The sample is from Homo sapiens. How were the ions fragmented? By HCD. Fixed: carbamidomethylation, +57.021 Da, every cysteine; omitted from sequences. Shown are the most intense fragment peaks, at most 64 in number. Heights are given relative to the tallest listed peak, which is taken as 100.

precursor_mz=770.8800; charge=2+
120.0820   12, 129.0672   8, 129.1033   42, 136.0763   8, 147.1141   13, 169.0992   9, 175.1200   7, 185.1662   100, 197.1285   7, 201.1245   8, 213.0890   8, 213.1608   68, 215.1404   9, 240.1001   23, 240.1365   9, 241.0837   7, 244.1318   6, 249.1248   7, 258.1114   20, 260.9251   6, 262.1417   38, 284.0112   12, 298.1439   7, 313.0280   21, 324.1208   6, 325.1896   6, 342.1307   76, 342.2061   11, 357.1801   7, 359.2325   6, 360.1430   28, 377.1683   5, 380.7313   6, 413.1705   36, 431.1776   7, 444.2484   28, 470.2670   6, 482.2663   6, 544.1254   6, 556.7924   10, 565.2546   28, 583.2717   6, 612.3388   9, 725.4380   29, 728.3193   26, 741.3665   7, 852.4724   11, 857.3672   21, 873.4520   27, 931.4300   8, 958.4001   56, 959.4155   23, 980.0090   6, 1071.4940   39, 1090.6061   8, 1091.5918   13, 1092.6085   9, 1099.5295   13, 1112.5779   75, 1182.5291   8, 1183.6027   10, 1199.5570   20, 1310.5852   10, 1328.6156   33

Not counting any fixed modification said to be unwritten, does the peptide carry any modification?
No.

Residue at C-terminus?
The residue is aspartate (D).

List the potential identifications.
* LVEQLTEYSTDKD (prob. 99%)

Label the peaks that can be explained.
136.0763 = imm(Y); 185.1662 = a2; 213.1608 = b2; 244.1318 = y2-H2O; 262.1417 = y2; 342.2061 = b3; 357.1801 = internal VEQ; 360.1430 = y3-NH3; 377.1683 = y3; 470.2670 = b4; 565.2546 = y5; 728.3193 = y6; 857.3672 = y7; 958.4001 = y8; 1071.4940 = y9; 1182.5291 = y10-NH3; 1199.5570 = y10; 1310.5852 = y11-H2O; 1328.6156 = y11

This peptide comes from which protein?
Gamma-parvin (PARVG, Q9HBI0), residues 179 to 191.